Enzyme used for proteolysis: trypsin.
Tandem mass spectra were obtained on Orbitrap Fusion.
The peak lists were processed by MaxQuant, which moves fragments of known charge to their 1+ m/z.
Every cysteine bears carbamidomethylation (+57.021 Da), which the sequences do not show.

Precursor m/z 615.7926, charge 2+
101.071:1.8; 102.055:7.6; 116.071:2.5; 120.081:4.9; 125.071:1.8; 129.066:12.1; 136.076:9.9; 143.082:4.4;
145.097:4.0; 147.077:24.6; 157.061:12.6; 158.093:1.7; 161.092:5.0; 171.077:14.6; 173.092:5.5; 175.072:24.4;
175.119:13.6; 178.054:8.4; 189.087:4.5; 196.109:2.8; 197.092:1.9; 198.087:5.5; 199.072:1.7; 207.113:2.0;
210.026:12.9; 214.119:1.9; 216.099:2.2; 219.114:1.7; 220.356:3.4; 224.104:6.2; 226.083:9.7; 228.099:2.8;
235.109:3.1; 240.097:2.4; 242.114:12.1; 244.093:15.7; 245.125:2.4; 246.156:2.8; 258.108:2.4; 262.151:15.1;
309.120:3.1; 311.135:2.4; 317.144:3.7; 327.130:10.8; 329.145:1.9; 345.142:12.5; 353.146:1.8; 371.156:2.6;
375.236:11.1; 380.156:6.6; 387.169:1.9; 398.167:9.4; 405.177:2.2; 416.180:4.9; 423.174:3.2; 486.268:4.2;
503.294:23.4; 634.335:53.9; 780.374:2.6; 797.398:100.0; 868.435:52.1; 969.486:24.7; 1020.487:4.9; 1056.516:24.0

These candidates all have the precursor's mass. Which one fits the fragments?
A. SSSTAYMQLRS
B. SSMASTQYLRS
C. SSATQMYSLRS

A fits best. For the b and y ions, the match counts are 9 for A, 4 for B and 4 for C.

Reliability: secure
Explained peaks:
  101.07 immonium Q
  136.08 immonium Y
  145.10 int(TA-CO)
  147.08 a2
  157.06 b2-H2O
  161.09 int(ST-CO)
  171.08 int(ST-H2O)
  173.09 int(TA)
  175.07 b2
  189.09 int(ST)
  207.11 int(AY-CO)
  235.11 int(AY)
  244.09 b3-H2O
  245.13 y2-NH3
  262.15 y2
  345.14 b4-H2O
  375.24 y3
  416.18 b5-H2O
  486.27 y4-NH3
  503.29 y4
  634.34 y5
  780.37 y6-NH3
  797.40 y6
  868.44 y7
  969.49 y8
  1056.52 y9